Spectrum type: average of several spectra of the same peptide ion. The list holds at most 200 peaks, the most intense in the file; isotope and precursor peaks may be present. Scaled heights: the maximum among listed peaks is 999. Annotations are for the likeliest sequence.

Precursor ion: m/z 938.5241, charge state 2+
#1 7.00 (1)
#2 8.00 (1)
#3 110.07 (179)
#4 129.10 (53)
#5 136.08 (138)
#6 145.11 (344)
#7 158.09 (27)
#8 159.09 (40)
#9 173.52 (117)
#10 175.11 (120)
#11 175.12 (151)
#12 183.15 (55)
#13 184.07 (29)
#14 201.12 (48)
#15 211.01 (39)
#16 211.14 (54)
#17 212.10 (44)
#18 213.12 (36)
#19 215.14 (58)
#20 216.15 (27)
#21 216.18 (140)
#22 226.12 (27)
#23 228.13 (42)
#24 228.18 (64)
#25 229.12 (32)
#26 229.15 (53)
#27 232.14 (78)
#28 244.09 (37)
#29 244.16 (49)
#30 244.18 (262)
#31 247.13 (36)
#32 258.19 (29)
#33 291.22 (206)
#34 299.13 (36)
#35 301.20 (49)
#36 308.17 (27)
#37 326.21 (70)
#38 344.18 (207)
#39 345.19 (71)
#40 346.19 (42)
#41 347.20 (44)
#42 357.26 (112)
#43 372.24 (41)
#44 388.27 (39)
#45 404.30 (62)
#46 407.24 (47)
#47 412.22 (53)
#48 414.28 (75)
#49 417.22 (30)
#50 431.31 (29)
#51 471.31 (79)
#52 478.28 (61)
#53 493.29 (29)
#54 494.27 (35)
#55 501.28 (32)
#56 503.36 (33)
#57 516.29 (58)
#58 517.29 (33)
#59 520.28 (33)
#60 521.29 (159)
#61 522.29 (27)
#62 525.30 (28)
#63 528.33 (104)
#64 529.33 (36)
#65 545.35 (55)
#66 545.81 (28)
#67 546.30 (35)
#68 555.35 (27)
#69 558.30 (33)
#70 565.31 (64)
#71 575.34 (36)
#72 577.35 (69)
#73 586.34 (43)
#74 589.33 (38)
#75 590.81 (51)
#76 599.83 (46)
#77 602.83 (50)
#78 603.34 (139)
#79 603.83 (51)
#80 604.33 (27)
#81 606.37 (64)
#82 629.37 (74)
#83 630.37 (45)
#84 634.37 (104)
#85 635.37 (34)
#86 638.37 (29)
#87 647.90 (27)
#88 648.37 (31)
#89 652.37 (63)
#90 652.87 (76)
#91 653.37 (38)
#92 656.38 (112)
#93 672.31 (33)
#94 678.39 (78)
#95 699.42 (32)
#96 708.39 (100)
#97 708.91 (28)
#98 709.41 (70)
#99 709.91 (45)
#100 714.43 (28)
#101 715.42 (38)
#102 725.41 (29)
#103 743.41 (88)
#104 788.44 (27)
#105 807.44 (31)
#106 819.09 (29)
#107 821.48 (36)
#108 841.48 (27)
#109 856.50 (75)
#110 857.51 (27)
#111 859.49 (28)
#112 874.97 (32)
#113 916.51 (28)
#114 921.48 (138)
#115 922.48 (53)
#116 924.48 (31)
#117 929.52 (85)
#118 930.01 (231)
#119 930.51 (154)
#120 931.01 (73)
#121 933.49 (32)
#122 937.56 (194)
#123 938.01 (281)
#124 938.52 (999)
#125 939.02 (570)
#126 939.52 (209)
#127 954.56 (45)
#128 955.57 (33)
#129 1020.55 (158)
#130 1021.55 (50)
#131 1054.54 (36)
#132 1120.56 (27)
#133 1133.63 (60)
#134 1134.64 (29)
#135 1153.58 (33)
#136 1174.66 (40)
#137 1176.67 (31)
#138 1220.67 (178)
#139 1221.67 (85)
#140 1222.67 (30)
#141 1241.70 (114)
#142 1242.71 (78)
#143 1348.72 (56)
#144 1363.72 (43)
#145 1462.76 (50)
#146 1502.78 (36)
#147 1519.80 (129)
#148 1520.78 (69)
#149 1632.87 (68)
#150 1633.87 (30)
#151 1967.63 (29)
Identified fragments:
y1 175.12
y3 347.20
y4 494.27
y5 565.31
y6 678.39
y7 807.44
y8 921.48
y9 1020.55
y10 1133.63
y11 1220.67
y12 1348.72
y13 1462.76
y14 1519.80
y15 1632.87
b1 244.18
b2 357.26
b4 528.33
b5 656.38
b6 743.41
b7 856.50
y1-NH3 158.09
b5-H2O 638.37
b6-H2O 725.41
a1 216.18
a6 715.42
parent-H2O 2+ 929.52
parent-NH3 2+ 930.01
parent 2+ 938.52
cleaved tag 145.11
b4 isotope 529.33
b7 isotope 857.51
y8 isotope 922.48
parent-NH3 2+ isotope 930.51
parent-NH3 2+ 2nd isotope 931.01
parent 2+ isotope 939.02
parent 2+ 2nd isotope 939.52
y9 isotope 1021.55
y10 isotope 1134.64
y11 isotope 1221.67
y11 2nd isotope 1222.67
y14 isotope 1520.78
y15 isotope 1633.87
Leading candidate: (itraq4)-VIGNQSLVNELAFTAR
Certainty: 99%
Modifications: an iTRAQ 4-plex tag on the N-terminus | Elemental formula: C80[13C]3H138N23[15N]O25 | Bonds covered: 14 of 15 | Residues whose order the peaks leave open: T14-A15

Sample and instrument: The material is from Plasmodium falciparum. Tandem mass spectra were obtained by HCD.